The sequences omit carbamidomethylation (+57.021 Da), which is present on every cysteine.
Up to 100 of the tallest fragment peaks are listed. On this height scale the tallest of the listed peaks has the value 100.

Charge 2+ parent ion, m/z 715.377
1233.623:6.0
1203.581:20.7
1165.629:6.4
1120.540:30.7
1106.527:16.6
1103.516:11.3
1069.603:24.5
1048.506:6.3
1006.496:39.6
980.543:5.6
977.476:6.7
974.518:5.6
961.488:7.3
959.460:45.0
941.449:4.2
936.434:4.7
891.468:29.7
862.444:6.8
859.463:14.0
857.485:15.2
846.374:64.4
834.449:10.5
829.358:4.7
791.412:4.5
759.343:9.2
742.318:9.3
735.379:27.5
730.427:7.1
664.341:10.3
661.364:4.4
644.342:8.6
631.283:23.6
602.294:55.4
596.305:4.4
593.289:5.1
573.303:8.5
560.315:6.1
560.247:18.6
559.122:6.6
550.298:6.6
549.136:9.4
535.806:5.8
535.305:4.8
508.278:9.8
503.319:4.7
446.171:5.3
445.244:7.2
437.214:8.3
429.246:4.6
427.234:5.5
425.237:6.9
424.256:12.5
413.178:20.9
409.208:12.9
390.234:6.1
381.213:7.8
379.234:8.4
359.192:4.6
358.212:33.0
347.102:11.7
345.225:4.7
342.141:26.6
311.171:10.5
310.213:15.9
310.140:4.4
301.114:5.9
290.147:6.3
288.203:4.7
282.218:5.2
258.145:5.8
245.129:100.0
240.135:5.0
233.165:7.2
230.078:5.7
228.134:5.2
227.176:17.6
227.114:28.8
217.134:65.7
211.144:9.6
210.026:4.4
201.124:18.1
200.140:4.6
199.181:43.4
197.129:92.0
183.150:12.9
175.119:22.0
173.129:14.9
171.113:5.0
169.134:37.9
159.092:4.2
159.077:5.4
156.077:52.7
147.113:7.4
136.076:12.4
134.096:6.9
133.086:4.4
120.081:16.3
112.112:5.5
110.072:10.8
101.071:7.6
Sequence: LLPFISQAFAN[Deamidated]AH
Est. probability: 0.99
Could also be: -
Modifications: deamidation on N11; Formula: C68H100N16O18; Monoisotopic mass: 1428.7402 Da; Bonds covered: 11 of 12; Measured neutral mass: 1428.739 Da; Stretches of unproven order: none
Peak assignments:
101.071	Q immonium
110.072	H immonium
120.081	F immonium
156.077	y1
199.181	a2
227.114	y2
227.176	b2
342.141	y3
358.212	int LPF
413.178	y4
445.244	int PFIS
560.247	y5
573.303	int PFISQ
593.289	y11-H2O++
602.294	y11++
631.283	y6
644.342	int PFISQA
742.318	y7-NH3
759.343	y7
846.374	y8
941.449	y9-H2O
959.460	y9
1106.527	y10
1203.581	y11

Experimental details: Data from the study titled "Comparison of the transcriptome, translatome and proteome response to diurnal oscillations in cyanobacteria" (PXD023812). This sample is of Synechocystis sp. PCC 6803 substr. GT-I origin. Conditions of this sample: strain: PCC 6803 substrain GT-I; material: cells; medium: BG-11; setting: turbidostat photobioreactor, artificial day-night light regime, 7% CO2. enzyme=trypsin. Instrument = Q Exactive HF; fragmentation = HCD.